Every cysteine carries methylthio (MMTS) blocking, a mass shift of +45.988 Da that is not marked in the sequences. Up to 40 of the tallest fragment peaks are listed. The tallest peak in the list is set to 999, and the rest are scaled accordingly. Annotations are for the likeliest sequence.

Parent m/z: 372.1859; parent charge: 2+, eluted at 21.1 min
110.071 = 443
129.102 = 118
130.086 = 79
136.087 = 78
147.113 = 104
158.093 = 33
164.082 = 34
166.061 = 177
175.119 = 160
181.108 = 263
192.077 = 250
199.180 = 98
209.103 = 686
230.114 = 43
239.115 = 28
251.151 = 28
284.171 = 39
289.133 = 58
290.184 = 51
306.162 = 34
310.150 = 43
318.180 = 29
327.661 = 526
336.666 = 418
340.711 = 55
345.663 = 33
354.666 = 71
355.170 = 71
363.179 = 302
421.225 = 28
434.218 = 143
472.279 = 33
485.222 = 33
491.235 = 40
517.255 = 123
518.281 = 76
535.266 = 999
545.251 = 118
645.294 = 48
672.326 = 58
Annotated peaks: 175.119 [y1 +R], 306.162 [y2 +M], 434.218 [y4 +GA], 535.266 [y5 +T], 672.326 [y6 +H], 336.666 [y6++], 209.103 [b2 +AH], 310.150 [b3 +T], 158.093 [y1-NH3], 289.133 [y2-NH3], 517.255 [y5-H2O], 327.661 [y6-H2O++], 181.108 [a2], 363.179 [p-H2O++], 230.114 [TGA internal], 239.115 [HT internal], 110.071 [immonium H]
Proposed peptide: AHTGAMR (confidence 65%); or HATGAMR (confidence 10%)

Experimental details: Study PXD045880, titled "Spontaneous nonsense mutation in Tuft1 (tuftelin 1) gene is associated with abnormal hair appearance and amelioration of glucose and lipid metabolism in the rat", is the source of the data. The sample derives from Rattus norvegicus. Experimental condition: strain: BXH6 recombinant inbred; material: liver; genotype: Tuft1 nonsense mutant. Protease: trypsin. The fragmentation method was HCD, and the measurements were made on Orbitrap Exploris 480.